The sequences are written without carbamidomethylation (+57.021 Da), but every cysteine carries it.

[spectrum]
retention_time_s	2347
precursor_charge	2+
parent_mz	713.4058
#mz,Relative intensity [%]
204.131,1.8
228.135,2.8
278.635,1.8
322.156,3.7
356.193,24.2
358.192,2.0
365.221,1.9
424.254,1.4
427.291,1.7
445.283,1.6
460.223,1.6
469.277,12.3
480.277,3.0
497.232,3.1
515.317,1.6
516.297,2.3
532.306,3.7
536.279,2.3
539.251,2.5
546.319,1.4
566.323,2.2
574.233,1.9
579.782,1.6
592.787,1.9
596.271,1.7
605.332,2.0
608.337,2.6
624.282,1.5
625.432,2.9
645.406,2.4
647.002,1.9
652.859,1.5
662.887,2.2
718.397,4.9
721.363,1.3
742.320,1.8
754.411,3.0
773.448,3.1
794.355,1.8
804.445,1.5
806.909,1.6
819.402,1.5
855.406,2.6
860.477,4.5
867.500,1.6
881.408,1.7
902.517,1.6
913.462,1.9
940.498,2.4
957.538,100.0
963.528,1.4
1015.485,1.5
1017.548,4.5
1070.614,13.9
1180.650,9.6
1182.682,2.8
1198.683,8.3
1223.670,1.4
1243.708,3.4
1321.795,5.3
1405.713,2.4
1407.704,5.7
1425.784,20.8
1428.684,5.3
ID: NIQLPSQLSLQGK
Match confidence: 0.99
Modifications: none | Molecular formula: C62H108N18O20 | Theoretical neutral mass: 1424.7987 Da | Precursor error: -1.2 ppm | Share of listed intensity explained: 59% | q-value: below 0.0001 | Source protein: Translocation and assembly module TamB C-terminal domain-containing protein (SAMN05444388_11394, A0A1M5UCF7) | Location: 548-560 | Order taken from the database: N1-I2, Q7-L8, L10-Q11, G12-K13
Interpreted peaks:
- y9, 957.54
- b3, 356.19
- y10, 1070.61
- b4, 469.28
- y11-H2O, 1180.65
- y11, 1198.68
- y8, 860.48
- y5, 532.31
- y7, 773.45
- b2, 228.14
- y9-NH3, 940.50
- b5, 566.32
- y2, 204.13
- y4, 445.28
- b9-H2O, 963.53

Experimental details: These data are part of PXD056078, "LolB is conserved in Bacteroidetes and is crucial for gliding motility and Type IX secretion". Derived from Flavobacterium johnsoniae. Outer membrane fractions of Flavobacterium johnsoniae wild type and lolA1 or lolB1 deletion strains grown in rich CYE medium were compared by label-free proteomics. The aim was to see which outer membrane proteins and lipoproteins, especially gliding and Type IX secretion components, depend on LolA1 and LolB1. The sample was digested using trypsin. These spectra were measured on timsTOF Pro.